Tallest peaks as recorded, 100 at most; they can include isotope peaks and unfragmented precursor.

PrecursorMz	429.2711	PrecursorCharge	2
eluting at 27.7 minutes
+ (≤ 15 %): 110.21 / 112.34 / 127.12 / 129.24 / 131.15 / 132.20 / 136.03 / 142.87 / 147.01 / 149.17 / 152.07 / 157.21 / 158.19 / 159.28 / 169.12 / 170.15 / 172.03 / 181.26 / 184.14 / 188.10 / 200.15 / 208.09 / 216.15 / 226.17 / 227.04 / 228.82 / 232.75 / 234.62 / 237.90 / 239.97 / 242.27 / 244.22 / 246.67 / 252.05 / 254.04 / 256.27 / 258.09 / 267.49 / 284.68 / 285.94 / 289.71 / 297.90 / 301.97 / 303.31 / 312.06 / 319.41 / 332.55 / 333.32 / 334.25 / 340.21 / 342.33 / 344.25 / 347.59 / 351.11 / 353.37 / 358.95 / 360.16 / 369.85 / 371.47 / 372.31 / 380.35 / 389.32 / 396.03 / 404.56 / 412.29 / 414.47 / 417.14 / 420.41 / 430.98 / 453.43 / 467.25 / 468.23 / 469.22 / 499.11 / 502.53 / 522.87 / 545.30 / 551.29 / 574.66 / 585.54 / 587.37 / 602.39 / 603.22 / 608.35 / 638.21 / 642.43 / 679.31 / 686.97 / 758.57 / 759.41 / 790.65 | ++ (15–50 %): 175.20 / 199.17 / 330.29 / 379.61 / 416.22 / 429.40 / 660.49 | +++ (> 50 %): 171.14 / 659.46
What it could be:
1. VVGWLKR - 0.99
Modifications: none | Chemical formula: C41H68N12O8 | Theoretical neutral mass: 856.5283 Da | Bonds covered: 6 of 6 | Source protein: 3-isopropylmalate dehydrogenase (leuB, A0AAX3WA53) | Position in protein: 25-31 | Precursor neutral mass: 856.528 Da
Ions assigned: 175.20 -> y1, 303.31 -> y2, 416.22 -> y3, 602.39 -> y4, 301.97 -> y4²⁺, 659.46 -> y5, 330.29 -> y5²⁺, 758.57 -> y6, 379.61 -> y6²⁺, 199.17 -> b2, 256.27 -> b3, 157.21 -> y1-H2O, 158.19 -> y1-NH3, 642.43 -> y5-NH3, 181.26 -> b2-H2O, 171.14 -> a2, 417.14 -> y3 iso1, 603.22 -> y4 iso1, 660.49 -> y5 iso1, 759.41 -> y6 iso1

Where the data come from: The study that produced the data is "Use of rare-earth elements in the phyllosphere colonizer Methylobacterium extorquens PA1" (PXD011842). The sample under study is from Methylorubrum extorquens PA1. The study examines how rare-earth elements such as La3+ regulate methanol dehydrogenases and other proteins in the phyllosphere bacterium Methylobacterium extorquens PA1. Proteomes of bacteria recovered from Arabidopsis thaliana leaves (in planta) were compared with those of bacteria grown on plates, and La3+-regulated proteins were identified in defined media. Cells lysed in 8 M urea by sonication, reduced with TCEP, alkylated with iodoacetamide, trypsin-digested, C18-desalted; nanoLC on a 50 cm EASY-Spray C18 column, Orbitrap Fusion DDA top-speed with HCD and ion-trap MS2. Conditions of this sample: strain: PA1; material: bacterial cells. Enzymatic digestion was performed using trypsin. The spectra come from Orbitrap Fusion, and fragmentation was by HCD. MS2 resolution: low (0.5 m/z tolerance).